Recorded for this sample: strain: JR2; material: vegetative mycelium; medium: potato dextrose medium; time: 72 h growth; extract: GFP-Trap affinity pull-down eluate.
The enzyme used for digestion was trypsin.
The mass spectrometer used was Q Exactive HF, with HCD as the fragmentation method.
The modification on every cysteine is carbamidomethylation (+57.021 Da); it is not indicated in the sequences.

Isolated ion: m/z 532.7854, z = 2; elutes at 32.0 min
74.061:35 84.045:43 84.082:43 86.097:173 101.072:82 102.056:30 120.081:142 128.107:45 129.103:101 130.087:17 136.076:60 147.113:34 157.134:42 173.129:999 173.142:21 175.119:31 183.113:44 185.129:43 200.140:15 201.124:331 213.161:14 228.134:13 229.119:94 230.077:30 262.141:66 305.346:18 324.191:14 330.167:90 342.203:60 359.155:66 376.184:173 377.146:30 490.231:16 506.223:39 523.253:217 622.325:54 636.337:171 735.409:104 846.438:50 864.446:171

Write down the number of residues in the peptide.
9 residues long.

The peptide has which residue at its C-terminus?
Lysine, written K.

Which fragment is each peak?
y1 +K: 147.11
y2 +D: 262.14
y3 +N: 376.18
y4 +F: 523.25
y5 +L: 636.34
y6 +V: 735.41
y7 +E: 864.45
b2 +TV: 201.12
b3 +E: 330.17
y1-H2O: 129.10
y1-NH3: 130.09
y3-NH3: 359.16
y4-NH3: 506.22
y7-H2O: 846.44
b2-H2O: 183.11
a1: 74.06
a2: 173.13
VL internal: 213.16
VE internal: 229.12
ND internal: 230.08
EVL-H2O internal: 324.19
EVL internal: 342.20
FND internal: 377.15
LFND internal: 490.23
imm E-H2O: 84.05
imm K-NH3: 84.08
imm L/I: 86.10
imm E: 102.06
imm F: 120.08

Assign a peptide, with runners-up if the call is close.
TVEVLFNDK (confidence 99%)